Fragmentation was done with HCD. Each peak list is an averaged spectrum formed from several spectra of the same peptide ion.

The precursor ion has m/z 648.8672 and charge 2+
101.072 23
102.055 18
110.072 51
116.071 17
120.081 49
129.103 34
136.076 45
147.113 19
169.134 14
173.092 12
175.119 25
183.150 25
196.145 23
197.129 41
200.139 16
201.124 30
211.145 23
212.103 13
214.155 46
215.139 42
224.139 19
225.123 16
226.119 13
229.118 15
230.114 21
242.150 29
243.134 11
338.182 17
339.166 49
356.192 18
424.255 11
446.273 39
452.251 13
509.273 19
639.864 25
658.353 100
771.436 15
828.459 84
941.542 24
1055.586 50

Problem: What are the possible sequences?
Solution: QLNLGLPDLASR, secure

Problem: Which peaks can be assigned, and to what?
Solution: 101.072 is a1, 175.119 is y1, 183.150 is LP-CO internal, 201.124 is DL-CO internal, 211.145 is LP internal, 214.155 is a2, 224.139 is b2-H2O, 225.123 is b2-NH3, 229.118 is DL internal, 242.150 is b2, 338.182 is b3-H2O, 339.166 is b3-NH3, 356.192 is b3, 446.273 is y4, 452.251 is b4-NH3, 509.273 is b5-NH3, 639.864 is precursor-H2O^2+, 658.353 is y6, 771.436 is y7, 828.459 is y8, 941.542 is y9, 1055.586 is y10

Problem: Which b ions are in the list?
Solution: b2 and b3.